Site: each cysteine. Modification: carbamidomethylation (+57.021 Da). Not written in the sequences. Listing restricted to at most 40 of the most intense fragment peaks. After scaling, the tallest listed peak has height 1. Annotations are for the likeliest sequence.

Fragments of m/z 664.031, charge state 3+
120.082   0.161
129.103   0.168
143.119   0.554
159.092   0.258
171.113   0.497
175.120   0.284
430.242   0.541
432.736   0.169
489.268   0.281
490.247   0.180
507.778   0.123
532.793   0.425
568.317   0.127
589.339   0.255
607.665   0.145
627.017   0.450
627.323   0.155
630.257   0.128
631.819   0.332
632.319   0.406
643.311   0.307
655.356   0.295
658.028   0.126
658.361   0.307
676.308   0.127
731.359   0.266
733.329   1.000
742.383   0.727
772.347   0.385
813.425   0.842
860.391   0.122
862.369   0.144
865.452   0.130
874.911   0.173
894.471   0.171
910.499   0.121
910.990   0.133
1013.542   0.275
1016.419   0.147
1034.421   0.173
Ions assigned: 813.425 (y8+), 742.383 (y7+), 143.119 (a2+), 171.113 (b2+), 532.793 (b10++), 658.361 (precursor-NH3+++), 655.356 (y6+), 489.268 (b9++), 1013.542 (y10+), 589.339 (b11++), 432.736 (b8++), 129.103 (y1-H2O+), 568.317 (y5+), 658.028 (precursor-H2O+++), 910.499 (y17++)
Sequence: AVADKHELLSLASSNHLGK
Posterior probability: 0.90
Other contenders: -
Calculated monoisotopic mass: 1989.0643 Da; Intensity explained: 45%; Cleavages seen: 8 of 18; Protein: Eukaryotic translation initiation factor 3 subunit H (EIF3H, O15372); Taxon: Homo sapiens; Residues whose order the peaks leave open: A1-V2, A3-L8, N15-K19

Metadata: Material from Homo sapiens was analysed. Fragmentation used: HCD.